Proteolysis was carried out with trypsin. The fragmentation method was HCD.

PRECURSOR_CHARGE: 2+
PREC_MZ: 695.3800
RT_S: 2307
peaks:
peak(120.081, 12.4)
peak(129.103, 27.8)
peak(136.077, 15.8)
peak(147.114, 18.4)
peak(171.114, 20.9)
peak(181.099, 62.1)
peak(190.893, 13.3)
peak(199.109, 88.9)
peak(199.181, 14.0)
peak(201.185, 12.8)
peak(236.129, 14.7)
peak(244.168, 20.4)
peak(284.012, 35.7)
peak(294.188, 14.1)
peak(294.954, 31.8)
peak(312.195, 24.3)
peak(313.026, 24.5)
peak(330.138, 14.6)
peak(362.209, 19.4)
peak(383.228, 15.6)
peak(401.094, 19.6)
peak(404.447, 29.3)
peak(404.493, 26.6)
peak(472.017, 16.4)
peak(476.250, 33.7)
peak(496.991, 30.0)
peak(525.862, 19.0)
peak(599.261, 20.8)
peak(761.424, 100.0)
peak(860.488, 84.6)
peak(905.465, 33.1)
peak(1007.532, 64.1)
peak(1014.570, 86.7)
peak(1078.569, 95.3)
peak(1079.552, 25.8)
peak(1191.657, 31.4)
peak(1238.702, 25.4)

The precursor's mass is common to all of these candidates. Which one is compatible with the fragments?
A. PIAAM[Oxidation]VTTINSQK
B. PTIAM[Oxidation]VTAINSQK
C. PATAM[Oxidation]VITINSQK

B
Matched b and y fragment ions: 3 for A, 11 for B and 3 for C.

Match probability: 99%
Peak identities:
y(1) 147.11
y(3) 362.21
y(4) 476.25
y(7) 761.42
y(8) 860.49
y(9) 1007.53
y(10) 1078.57
y(11) 1191.66
b(2) 199.11
b(3) 312.20
b(4) 383.23
y(1)-18 129.10
y(10)-64 1014.57
b(2)-18 181.10
b(3)-18 294.19
a(2) 171.11